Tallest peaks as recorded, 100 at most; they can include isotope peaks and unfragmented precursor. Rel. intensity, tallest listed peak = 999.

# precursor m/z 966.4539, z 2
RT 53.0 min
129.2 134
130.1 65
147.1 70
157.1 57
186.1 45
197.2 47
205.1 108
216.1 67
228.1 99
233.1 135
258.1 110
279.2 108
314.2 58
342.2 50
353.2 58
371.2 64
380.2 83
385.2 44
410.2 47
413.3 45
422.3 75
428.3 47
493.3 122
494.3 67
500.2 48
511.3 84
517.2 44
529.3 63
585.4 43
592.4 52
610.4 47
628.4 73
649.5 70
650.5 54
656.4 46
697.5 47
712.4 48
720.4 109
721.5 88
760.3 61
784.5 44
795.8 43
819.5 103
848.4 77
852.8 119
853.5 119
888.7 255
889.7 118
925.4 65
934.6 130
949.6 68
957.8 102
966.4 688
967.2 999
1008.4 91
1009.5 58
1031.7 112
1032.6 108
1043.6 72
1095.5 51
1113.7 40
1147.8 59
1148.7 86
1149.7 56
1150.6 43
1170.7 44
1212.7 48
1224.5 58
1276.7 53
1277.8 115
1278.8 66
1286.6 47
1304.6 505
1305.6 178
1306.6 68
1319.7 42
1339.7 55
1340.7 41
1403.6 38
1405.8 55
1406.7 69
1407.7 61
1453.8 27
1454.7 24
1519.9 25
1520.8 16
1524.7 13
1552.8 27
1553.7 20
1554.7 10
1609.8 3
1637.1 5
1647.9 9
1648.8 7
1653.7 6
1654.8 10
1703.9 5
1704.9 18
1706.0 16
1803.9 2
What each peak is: 279.2 y2 | 380.2 y3 | 1304.6 y12 | 1403.6 y13 | 371.2 b3 | 529.3 b5 | 628.4 b6 | 1095.5 b10 | 1224.5 b11 | 1339.7 b12 | 1453.8 b14 | 1552.8 b15 | 1653.7 b16 | 1286.6 y12-H2O | 353.2 b3-H2O | 511.3 b5-H2O | 610.4 b6-H2O | 697.5 a7 | 853.5 a8 | 1524.7 a15 | 957.8 precursor-H2O++ | 1305.6 y12 iso1 | 1340.7 b12 iso1 | 1454.7 b14 iso1 | 1553.7 b15 iso1
Likeliest peptide: ELQSAVPRDVEDGGVTME [99%]
Modifications: none; Share of listed intensity explained: 23%; Bond coverage: 9 of 17; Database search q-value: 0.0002; Protein match: Bystin (Bysl, O54825); Residues: 419-436; Organism: Mus musculus; Measured neutral mass: 1930.893 Da; Order not fixed by the main ion series: E1-Q3, S4-A5, P7-V10, M17-E18

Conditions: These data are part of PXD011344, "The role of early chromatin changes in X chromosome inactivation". The origin of the sample is Mus musculus. Conditions of this sample: strain: TX1072 female embryonic stem cell line or derived clone; material: embryonic stem cell nuclear extract; extract: anti-FLAG immunoprecipitation, on-bead digest. The protease used was trypsin. Tandem mass spectra were obtained on Orbitrap Fusion by means of HCD fragmentation. Low-resolution MS/MS; allow 0.5 m/z on fragment masses.